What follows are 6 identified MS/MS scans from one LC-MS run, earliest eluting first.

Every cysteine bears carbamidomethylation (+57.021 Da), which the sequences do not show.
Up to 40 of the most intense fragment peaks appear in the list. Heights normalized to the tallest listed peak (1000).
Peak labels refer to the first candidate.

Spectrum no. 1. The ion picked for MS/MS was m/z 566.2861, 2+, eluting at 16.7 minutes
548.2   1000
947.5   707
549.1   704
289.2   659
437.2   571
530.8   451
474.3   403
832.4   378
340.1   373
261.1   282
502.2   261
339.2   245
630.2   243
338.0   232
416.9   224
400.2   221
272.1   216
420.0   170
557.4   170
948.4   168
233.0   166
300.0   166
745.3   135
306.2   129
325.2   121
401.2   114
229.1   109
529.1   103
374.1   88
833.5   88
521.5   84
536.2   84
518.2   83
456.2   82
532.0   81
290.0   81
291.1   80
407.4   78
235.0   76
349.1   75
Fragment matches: 400.2 (y3) | 529.1 (y4) | 630.2 (y5) | 745.3 (y6) | 832.4 (y7) | 416.9 (y7^2+) | 947.5 (y8) | 474.3 (y8^2+) | 530.8 (y9^2+) | 300.0 (b3) | 502.2 (b5) | 272.1 (y2 or a3) | 557.4 (prec-H2O^2+) | 833.5 (y7 isotope) | 948.4 (y8 isotope)
Peptide candidates:
- ALDSDTEKPR - 0.99
Calculated mass: 1130.5568 Da
Backbone bonds with an ion: 7 of 9
From protein: Putative sigma L-dependent transcriptional regulator YplP (yplP, P54156)
Species: Bacillus subtilis

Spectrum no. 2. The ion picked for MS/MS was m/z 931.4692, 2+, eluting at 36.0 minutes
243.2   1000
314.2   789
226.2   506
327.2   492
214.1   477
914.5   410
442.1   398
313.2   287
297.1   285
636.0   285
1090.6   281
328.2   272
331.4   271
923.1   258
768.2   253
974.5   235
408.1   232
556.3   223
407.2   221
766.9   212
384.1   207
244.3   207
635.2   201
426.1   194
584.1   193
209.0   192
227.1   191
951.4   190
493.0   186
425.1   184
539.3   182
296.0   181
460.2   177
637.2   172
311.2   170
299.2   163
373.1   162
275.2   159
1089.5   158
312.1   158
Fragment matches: 275.2 (y2) | 974.5 (y9) | 1089.5 (y10) | 243.2 (b2) | 314.2 (b3) | 442.1 (b4) | 226.2 (b2-NH3) | 296.0 (b3-H2O) | 297.1 (b3-NH3) | 425.1 (b4-NH3)
Peptide candidates:
- NQAQLAFDAGEEELAKK - 0.90
Calculated mass: 1860.9218 Da
Backbone bonds with an ion: 6 of 16
From protein: Protein LiaH (liaH, O32201)
Species: Bacillus subtilis

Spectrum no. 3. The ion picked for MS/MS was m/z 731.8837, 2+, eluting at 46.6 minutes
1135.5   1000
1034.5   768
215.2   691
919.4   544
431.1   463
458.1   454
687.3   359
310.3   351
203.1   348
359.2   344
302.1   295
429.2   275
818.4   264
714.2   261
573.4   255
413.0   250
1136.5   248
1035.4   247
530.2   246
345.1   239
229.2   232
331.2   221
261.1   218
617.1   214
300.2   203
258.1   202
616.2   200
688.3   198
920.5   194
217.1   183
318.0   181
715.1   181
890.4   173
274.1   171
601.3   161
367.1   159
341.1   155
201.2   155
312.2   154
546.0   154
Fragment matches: 274.1 (y2) | 345.1 (y3) | 458.1 (y4) | 573.4 (y5) | 687.3 (y6) | 818.4 (y7) | 919.4 (y8) | 1034.5 (y9) | 1135.5 (y10) | 215.2 (b2) | 429.2 (b4) | 890.4 (b8) | 300.2 (a3) | 688.3 (y6 isotope) | 920.5 (y8 isotope) | 1035.4 (y9 isotope) | 1136.5 (y10 isotope)
Peptide candidates:
- LTLTDTMNDLAVR - 0.99
Calculated mass: 1461.7497 Da
Backbone bonds with an ion: 10 of 12
From protein: Uncharacterized protein YtrP (ytrP, O34325)
Species: Bacillus subtilis

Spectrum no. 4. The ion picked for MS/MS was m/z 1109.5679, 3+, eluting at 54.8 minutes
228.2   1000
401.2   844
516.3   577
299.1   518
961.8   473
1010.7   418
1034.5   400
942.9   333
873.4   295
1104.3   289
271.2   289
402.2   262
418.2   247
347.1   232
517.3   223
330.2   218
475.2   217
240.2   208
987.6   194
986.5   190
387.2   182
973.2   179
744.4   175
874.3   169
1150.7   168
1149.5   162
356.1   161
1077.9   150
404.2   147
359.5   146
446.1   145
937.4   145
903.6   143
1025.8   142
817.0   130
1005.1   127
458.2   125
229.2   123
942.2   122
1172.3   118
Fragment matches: 401.2 (y3) | 516.3 (y4) | 744.4 (y6) | 873.4 (y7) | 986.5 (y8) | 1149.5 (y9) | 973.2 (y16^2+) | 942.2 (y24^3+) | 228.2 (b3) | 299.1 (b4) | 446.1 (b5) | 903.6 (b18^2+) | 418.2 (a5) | 475.2 (a6) | 271.2 (y2-NH3 or a4) | 402.2 (y3 isotope) | 517.3 (y4 isotope) | 874.3 (y7 isotope)
Peptide candidates:
- AGVAFGPLFPGRPDSAHQKDEYIEIDDLLR - 0.90
Calculated mass: 3325.6731 Da
Backbone bonds with an ion: 12 of 29
From protein: Putative dipeptidase YtjP (ytjP, O34944)
Species: Bacillus subtilis

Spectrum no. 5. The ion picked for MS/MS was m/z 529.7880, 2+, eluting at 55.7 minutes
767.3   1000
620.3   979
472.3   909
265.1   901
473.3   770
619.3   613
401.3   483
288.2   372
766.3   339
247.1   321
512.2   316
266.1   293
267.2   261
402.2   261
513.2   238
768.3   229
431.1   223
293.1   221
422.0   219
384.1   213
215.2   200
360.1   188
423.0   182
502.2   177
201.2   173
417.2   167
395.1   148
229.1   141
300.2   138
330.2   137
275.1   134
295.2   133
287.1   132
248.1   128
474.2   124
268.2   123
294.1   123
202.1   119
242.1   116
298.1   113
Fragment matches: 288.2 (y2) | 401.3 (y3) | 472.3 (y4) | 619.3 (y5) | 766.3 (y6) | 293.1 (b2) | 275.1 (b2-H2O) | 265.1 (a2)
Peptide candidates:
- EYFFALLR - 0.98
Calculated mass: 1057.5597 Da
Backbone bonds with an ion: 5 of 7
From protein: Tryptophan synthase alpha chain (trpA, P07601)
Species: Bacillus subtilis

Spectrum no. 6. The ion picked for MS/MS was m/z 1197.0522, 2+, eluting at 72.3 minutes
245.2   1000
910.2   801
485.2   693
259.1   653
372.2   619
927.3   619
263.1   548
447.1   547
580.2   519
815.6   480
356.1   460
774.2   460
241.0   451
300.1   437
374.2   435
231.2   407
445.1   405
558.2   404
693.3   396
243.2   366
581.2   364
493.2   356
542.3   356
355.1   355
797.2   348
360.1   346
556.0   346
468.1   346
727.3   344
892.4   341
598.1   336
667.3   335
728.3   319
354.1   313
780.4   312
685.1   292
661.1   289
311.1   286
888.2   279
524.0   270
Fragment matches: 263.1 (y2) | 493.2 (y4) | 580.2 (y5) | 693.3 (y6) | 356.1 (b3) | 485.2 (b4) | 727.3 (b6) | 927.3 (b8)
Peptide candidates:
- LNQELESLLSEWEELSTEED - 0.90
Calculated mass: 2392.0806 Da
Backbone bonds with an ion: 8 of 19
From protein: Putative ATP-binding protein YdiF (ydiF, O05519)
Species: Bacillus subtilis

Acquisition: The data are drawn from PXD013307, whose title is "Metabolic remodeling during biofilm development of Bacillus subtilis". The sample analysed here came from Bacillus subtilis subsp. subtilis NCIB 3610 = ATCC 6051 = DSM 10. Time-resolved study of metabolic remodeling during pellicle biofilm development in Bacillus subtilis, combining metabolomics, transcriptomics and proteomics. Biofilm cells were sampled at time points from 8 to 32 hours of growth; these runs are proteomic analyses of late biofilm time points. Recorded for this sample: strain: NCIB 3610; material: pellicle biofilm cells; time: 28 h. The proteins underwent trypsin digestion. These are HCD spectra. Fragment m/z values are accurate only to about 0.5.